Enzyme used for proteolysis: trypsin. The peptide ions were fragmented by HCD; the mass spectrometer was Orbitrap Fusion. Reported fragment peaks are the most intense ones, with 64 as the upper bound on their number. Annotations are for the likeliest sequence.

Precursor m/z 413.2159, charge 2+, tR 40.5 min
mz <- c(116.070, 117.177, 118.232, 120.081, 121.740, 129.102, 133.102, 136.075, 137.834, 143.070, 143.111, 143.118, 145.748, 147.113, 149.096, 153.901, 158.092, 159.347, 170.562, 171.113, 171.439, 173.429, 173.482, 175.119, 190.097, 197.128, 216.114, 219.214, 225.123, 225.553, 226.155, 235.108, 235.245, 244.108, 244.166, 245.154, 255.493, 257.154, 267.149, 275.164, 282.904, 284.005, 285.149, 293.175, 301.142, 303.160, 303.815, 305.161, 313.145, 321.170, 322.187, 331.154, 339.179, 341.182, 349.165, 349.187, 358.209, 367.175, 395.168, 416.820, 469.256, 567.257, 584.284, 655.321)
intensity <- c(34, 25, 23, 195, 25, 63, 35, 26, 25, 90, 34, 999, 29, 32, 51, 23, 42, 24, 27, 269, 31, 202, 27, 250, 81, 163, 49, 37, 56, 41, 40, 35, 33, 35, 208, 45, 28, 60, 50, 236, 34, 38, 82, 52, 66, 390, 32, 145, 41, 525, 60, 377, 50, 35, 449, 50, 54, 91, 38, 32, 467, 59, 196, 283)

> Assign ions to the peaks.
143.12 → a2
469.26 → y3
655.32 → y5
171.11 → b2
175.12 → y1
584.28 → y4
120.08 → imm F
305.16 → y2-NH3
322.19 → y2
567.26 → y4-NH3
158.09 → y1-NH3

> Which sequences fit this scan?
LGADFFR (prob. 95%)

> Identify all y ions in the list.
y1, y2, y3, y4 and y5.

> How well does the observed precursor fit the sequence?
A theoretical m/z of 413.2163 puts the error at -1.0 ppm.

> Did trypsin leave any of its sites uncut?
There are none.

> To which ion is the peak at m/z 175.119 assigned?
For m/z 175.119, the assignment is y1: the last residue (R), charge 1+.